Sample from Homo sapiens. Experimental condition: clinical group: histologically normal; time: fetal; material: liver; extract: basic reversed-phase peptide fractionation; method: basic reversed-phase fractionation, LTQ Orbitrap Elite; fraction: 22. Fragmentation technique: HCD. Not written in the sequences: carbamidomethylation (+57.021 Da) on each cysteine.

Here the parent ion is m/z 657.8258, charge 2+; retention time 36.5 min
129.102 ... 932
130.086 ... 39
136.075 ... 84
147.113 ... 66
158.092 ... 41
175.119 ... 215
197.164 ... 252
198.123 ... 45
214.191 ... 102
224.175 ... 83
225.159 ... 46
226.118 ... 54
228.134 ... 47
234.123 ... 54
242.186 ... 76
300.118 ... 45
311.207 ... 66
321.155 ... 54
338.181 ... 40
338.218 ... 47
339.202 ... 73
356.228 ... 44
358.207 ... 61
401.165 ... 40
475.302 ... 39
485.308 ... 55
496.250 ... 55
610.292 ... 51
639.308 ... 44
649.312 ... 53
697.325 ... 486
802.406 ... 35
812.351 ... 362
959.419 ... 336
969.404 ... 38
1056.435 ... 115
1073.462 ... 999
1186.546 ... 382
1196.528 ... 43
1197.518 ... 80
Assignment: KINFDSNSAYR
Estimated probability: 0.99
PTMs: none; Elemental formula: C57H87N17O19; Precursor error: +0.5 ppm; Explained intensity: 66%; Taxon: Homo sapiens; Neutral mass: 1313.637 Da
Matched peaks:
129.102 ... 932 <unassigned>
130.086 ... 39 <unassigned>
136.075 ... 84 <Imm-Y>
147.113 ... 66 <unassigned>
158.092 ... 41 <y1-NH3>
175.119 ... 215 <y1>
197.164 ... 252 <unassigned>
198.123 ... 45 <unassigned>
214.191 ... 102 <a2>
224.175 ... 83 <b2-H2O>
225.159 ... 46 <b2-NH3>
226.118 ... 54 <unassigned>
228.134 ... 47 <IN internal>
234.123 ... 54 <unassigned>
242.186 ... 76 <b2>
300.118 ... 45 <unassigned>
311.207 ... 66 <unassigned>
321.155 ... 54 <y2-NH3>
338.181 ... 40 <y2>
338.218 ... 47 <b3-H2O>
339.202 ... 73 <b3-NH3>
356.228 ... 44 <b3>
358.207 ... 61 <unassigned>
401.165 ... 40 <unassigned>
475.302 ... 39 <unassigned>
485.308 ... 55 <unassigned>
496.250 ... 55 <y4>
610.292 ... 51 <y5>
639.308 ... 44 <unassigned>
649.312 ... 53 <parent-NH3++>
697.325 ... 486 <y6>
802.406 ... 35 <unassigned>
812.351 ... 362 <y7>
959.419 ... 336 <y8>
969.404 ... 38 <unassigned>
1056.435 ... 115 <y9-NH3>
1073.462 ... 999 <y9>
1186.546 ... 382 <y10>
1196.528 ... 43 <unassigned>
1197.518 ... 80 <unassigned>